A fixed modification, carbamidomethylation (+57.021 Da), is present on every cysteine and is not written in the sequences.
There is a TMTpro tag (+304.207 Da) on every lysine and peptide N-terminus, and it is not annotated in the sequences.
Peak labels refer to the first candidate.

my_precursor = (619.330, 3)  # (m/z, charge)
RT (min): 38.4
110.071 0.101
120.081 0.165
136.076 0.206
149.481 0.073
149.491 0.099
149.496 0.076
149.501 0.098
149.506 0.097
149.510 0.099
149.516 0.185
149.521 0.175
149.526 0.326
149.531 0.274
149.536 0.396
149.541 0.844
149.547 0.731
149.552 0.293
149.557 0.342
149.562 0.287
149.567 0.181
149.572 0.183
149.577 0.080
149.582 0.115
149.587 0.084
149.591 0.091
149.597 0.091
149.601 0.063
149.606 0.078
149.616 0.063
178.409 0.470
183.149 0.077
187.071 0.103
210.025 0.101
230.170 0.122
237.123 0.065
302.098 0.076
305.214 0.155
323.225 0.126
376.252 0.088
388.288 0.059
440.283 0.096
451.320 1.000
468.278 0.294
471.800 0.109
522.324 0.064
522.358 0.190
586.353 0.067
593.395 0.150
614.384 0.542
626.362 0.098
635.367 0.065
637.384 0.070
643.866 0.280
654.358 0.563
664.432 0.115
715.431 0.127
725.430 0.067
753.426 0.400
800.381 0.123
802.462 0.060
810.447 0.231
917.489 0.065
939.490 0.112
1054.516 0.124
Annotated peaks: imm. Y at 136.076; int(GED) at 302.098; intact tag at 305.214; a1 at 440.283; y1 at 451.320; b1 at 468.278; y2 at 614.384; a2 at 626.362; b2 at 654.358; y3 at 715.431; a3 at 725.430; b3 at 753.426; y4 at 802.462; b4 at 810.447; y5 at 917.489; b5 at 939.490; b6 at 1054.516
Proposed sequence: YWVGEDSTYK
Match confidence: 0.99
Modifications: only the fixed ones; Theoretical neutral mass: 1854.9649 Da; Explained intensity: 34%; Protein: Large ribosomal subunit protein eL15 (RPL15, P61313); Residues: 119-128; Taxon: Homo sapiens; Observed mass: 1854.968 Da; Order taken from the database: none

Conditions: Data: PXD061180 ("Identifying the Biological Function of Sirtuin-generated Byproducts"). The sample was prepared from Homo sapiens. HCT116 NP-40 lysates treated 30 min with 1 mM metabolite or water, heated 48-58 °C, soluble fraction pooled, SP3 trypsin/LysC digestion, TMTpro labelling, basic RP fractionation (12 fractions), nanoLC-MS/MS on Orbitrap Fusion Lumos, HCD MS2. Sample details: strain: HCT116; material: cell lysate; extract: soluble fraction after 48-58 °C heat gradient; multiplexed treatments: water control, O-acetyl-ADP-ribose, ADP-ribose, nicotinamide, NAD, AMP (1 mM each). The digesting enzyme was trypsin. Peptides were fragmented with HCD and the spectra were recorded on Orbitrap Fusion Lumos.